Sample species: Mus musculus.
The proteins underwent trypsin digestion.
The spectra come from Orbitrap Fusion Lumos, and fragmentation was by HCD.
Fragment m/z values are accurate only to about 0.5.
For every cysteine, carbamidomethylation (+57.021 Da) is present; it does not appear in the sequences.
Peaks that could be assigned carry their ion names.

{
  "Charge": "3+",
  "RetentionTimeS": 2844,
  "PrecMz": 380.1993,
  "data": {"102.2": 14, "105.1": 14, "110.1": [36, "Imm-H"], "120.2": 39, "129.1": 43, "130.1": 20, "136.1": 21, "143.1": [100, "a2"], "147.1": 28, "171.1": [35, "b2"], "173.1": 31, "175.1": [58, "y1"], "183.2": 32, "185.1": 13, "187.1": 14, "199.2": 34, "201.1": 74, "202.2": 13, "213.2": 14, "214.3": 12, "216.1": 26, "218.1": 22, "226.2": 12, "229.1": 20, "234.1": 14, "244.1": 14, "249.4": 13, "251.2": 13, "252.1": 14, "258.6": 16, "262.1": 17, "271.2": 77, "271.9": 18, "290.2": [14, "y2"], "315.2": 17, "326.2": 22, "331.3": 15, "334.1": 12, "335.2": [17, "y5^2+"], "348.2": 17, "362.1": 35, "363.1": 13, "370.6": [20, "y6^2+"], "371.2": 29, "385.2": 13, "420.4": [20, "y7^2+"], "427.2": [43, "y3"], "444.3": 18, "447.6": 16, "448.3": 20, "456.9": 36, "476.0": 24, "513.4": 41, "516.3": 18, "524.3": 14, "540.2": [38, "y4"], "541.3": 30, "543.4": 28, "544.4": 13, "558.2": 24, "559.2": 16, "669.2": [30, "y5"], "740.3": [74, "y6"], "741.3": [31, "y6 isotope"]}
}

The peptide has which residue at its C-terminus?
Arginine (R)

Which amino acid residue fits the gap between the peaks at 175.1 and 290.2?
Gap of 115.1 observed, consistent with residue mass 115.0 for aspartate (D).

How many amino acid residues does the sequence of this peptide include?
10 residues long.

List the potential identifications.
AVEVAELHDR
Conf.: 99%

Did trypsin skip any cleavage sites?
It has none.

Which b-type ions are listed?
b2.

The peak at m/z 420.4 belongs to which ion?
Assignment for m/z 420.4: y7^2+, i.e. the last 7 residues (VAELHDR), charge 2+.

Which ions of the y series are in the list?
y1, y2, y3, y4, y5, y6 and y7.